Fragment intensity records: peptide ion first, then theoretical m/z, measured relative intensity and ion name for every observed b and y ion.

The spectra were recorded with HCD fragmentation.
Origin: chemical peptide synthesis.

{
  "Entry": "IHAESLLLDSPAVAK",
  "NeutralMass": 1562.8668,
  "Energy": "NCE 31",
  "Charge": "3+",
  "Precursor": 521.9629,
  "mz_array": [147.113, 218.150, 226.119, 243.158, 251.150, 286.674, 317.218, 322.187, 326.177, 382.719, 388.255, 400.729, 439.261, 451.230, 485.308, 496.774, 538.262, 572.340, 588.817, 651.346, 673.869, 687.367, 764.430, 800.451, 877.514, 913.535, 992.541, 1079.573, 1113.651, 1247.663],
  "intensity_array": [159, 217, 45, 123, 212, 18, 83, 96, 52, 16, 66, 70, 18, 144, 388, 12, 341, 505, 5, 999, 13, 957, 584, 618, 6, 61, 29, 6, 5, 9],
  "label": ["y1", "y2", "b4++", "y5++", "b2", "y6++", "y3", "b3", "b6++", "b7++", "y4", "y8++", "b8++", "b4", "y5", "b9++", "b5", "y6", "b11++", "b6", "b13++", "y7", "b7", "y8", "b8", "y9", "b9", "b10", "y11", "b12"]
}

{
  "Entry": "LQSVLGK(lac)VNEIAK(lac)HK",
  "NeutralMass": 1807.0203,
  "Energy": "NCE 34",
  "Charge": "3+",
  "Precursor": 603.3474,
  "mz_array": [147.113, 242.150, 284.172, 329.182, 399.740, 428.250, 456.251, 484.288, 505.785, 506.295, 541.334, 555.325, 570.817, 598.356, 605.843, 634.354, 668.409, 690.896, 740.430, 783.946, 797.452, 798.472, 911.495, 1010.563, 1011.583, 1140.626, 1210.679, 1267.700, 1380.785],
  "intensity_array": [364, 881, 469, 162, 137, 52, 95, 268, 87, 29, 26, 487, 25, 33, 118, 458, 330, 474, 56, 231, 151, 575, 999, 718, 364, 28, 147, 526, 208],
  "label": ["y1", "b2", "y2", "b3", "b7++", "b4", "y7++", "y3", "y8++", "b9++", "b5", "y4", "b10++", "b6", "y9++", "y10++", "y5", "y11++", "y12++", "y13++", "y6", "b7", "y7", "y8", "b9", "b10", "y9", "y10", "y11"]
}

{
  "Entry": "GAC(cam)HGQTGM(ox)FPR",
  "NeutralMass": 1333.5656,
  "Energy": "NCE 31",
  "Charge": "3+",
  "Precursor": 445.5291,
  "mz_array": [129.066, 136.589, 175.119, 210.124, 242.092, 272.172, 283.641, 289.096, 306.121, 312.152, 362.676, 385.156, 419.240, 426.155, 458.674, 483.177, 523.745, 566.276, 611.235, 623.297, 712.283, 724.345, 769.305, 852.403, 909.425],
  "intensity_array": [356, 9, 264, 77, 28, 673, 43, 15, 16, 50, 98, 61, 999, 35, 22, 55, 105, 370, 37, 360, 19, 181, 18, 15, 82],
  "label": ["b2", "y2++", "y1", "y3++", "b5++", "y2", "y4++", "b3", "b6++", "y5++", "y6++", "b8++", "y3", "b4", "b9++", "b5", "y9++", "y4", "b6", "y5", "b7", "y6", "b8", "y7", "y8"]
}

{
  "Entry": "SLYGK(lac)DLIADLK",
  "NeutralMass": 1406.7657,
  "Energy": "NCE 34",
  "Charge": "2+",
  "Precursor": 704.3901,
  "mz_array": [147.113, 201.123, 260.197, 364.187, 375.224, 421.208, 446.261, 494.290, 522.800, 559.345, 604.332, 621.324, 672.429, 736.351, 787.456, 849.435, 987.572, 1044.594, 1207.657],
  "intensity_array": [220, 514, 527, 59, 227, 250, 507, 67, 16, 335, 66, 77, 282, 27, 619, 20, 235, 999, 561],
  "label": ["y1", "b2", "y2", "b3", "y3", "b4", "y4", "y8++", "y9++", "y5", "y10++", "b5", "y6", "b6", "y7", "b7", "y8", "y9", "y10"]
}

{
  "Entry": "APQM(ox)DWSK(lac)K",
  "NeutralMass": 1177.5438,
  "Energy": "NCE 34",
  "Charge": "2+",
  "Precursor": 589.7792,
  "mz_array": [147.113, 169.097, 297.156, 347.229, 434.261, 444.191, 505.734, 554.261, 559.218, 620.340, 735.367, 745.297, 832.329, 882.403, 1010.461, 1107.514],
  "intensity_array": [272, 174, 54, 266, 305, 24, 79, 999, 39, 249, 229, 25, 26, 297, 211, 37],
  "label": ["y1", "b2", "b3", "y2", "y3", "b4", "y7++", "y8++", "b5", "y4", "y5", "b6", "b7", "y6", "y7", "y8"]
}

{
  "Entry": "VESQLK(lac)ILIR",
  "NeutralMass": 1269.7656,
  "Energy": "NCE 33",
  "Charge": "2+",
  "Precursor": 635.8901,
  "mz_array": [175.119, 229.118, 288.203, 316.150, 357.747, 401.287, 414.289, 444.209, 514.371, 521.835, 557.293, 714.487, 757.409, 827.571, 955.630, 1042.662, 1171.704],
  "intensity_array": [258, 421, 202, 53, 15, 247, 33, 35, 383, 11, 24, 663, 12, 590, 178, 999, 166],
  "label": ["y1", "b2", "y2", "b3", "y5++", "y3", "y6++", "b4", "y4", "y8++", "b5", "y5", "b6", "y6", "y7", "y8", "y9"]
}

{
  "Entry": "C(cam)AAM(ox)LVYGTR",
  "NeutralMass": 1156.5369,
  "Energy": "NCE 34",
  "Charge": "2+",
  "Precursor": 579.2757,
  "mz_array": [175.119, 333.188, 428.223, 496.251, 499.260, 595.320, 708.404, 855.439, 926.476, 997.514],
  "intensity_array": [999, 293, 98, 866, 69, 758, 806, 379, 445, 140],
  "label": ["y1", "y3", "y7++", "y4", "y9++", "y5", "y6", "y7", "y8", "y9"]
}

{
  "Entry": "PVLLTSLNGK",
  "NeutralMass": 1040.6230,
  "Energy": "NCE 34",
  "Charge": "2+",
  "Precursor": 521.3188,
  "mz_array": [147.113, 197.128, 204.134, 310.213, 318.177, 423.297, 431.261, 518.293, 619.341, 732.425, 845.509, 944.578],
  "intensity_array": [128, 981, 144, 451, 380, 54, 151, 266, 601, 597, 999, 314],
  "label": ["y1", "b2", "y2", "b3", "y3", "b4", "y4", "y5", "y6", "y7", "y8", "y9"]
}

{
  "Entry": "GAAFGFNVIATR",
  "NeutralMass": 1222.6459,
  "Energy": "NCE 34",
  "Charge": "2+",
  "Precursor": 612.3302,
  "mz_array": [129.066, 175.119, 200.103, 276.167, 347.171, 347.204, 404.193, 460.288, 551.261, 559.356, 665.304, 673.399, 820.468, 877.489, 1024.557, 1095.595],
  "intensity_array": [197, 155, 325, 67, 9, 183, 9, 301, 7, 170, 8, 358, 262, 999, 298, 62],
  "label": ["b2", "y1", "b3", "y2", "b4", "y3", "b5", "y4", "b6", "y5", "b7", "y6", "y7", "y8", "y9", "y10"]
}

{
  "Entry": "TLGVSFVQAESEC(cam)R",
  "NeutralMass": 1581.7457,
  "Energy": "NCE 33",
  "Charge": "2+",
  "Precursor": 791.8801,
  "mz_array": [175.119, 215.139, 272.160, 335.150, 371.229, 440.185, 458.261, 464.192, 551.224, 605.329, 680.267, 704.398, 751.304, 879.362, 978.431, 1125.499, 1212.531, 1311.600, 1368.621],
  "intensity_array": [126, 314, 520, 120, 47, 7, 15, 25, 175, 26, 133, 9, 343, 548, 468, 335, 999, 62, 386],
  "label": ["y1", "b2", "b3", "y2", "b4", "y7++", "b5", "y3", "y4", "b6", "y5", "b7", "y6", "y7", "y8", "y9", "y10", "y11", "y12"]
}

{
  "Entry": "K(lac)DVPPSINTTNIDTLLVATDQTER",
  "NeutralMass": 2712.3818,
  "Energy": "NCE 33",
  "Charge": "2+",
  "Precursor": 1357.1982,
  "mz_array": [175.119, 316.150, 415.219, 533.268, 648.295, 820.380, 919.448, 1032.532, 1150.092, 1246.664, 1361.691, 1904.956],
  "intensity_array": [238, 284, 271, 355, 132, 600, 227, 181, 999, 248, 236, 169],
  "label": ["y1", "b2", "b3", "y4", "y5", "y7", "y8", "y9", "y21++", "y11", "y12", "y17"]
}